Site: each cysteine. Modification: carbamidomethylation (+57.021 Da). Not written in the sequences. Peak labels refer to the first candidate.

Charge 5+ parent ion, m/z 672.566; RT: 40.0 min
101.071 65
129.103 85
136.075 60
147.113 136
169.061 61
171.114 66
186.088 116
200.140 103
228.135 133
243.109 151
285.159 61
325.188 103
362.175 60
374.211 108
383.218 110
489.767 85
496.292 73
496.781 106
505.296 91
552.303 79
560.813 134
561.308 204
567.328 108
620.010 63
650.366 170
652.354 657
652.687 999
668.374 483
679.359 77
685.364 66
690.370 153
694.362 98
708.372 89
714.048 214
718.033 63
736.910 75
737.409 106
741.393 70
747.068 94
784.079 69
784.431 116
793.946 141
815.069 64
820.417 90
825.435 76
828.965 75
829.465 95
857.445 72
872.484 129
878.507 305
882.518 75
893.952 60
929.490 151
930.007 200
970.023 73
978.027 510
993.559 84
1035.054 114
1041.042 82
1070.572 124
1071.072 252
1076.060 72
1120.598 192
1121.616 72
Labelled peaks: {"Q immonium": 101.071, "y1-H2O+": 129.103, "y1+": 147.113, "internal-VA": 171.114, "internal-AN": 186.088, "internal-LN-CO": 200.140, "internal-LN": 228.135, "internal-NQ": 243.109, "internal-PLN": 325.188, "b7-H2O++": 374.211, "b7++": 383.218, "b4+": 496.292, "b9++": 496.781, "b10-NH3++": 552.303, "b10++": 560.813, "b5+": 567.328, "y17+++": 620.010, "b6-H2O+": 650.366, "y18+++": 652.354, "y18+++ iso1": 652.687, "b6+": 668.374, "y19+++": 690.370, "b13-NH3++": 694.362, "y20+++": 714.048, "y13++": 736.910, "y13++ iso1": 737.409, "y21+++": 747.068, "y14-H2O++": 784.431, "y15++": 828.965, "y15++ iso1": 829.465, "y16++": 872.484, "b8+": 878.507, "y17++": 929.490, "y18++": 978.027, "y19++": 1035.054, "y20++": 1070.572, "y20++ iso1": 1071.072, "b10+": 1120.598}
Possible sequences: {"(ac)-PRTVATPLNQVANPNSAIFGGARPREEVVQK": "confident"}
Modified residues: acetylation on the N-terminus; Molecular formula: C146H240N46O45; Theoretical neutral mass: 3357.7906 Da; Explained intensity: 76%; Cleavages seen: 15 of 30; Source protein: Eukaryotic translation initiation factor 4H (EIF4H, Q15056); Species: Homo sapiens; Measured neutral mass: 3357.794 Da; Residues whose order the peaks leave open: P1-V4, A17-I18, F19-Q30

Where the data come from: The sample originates from Homo sapiens. The digesting enzyme was trypsin. Fragment ions were generated by HCD.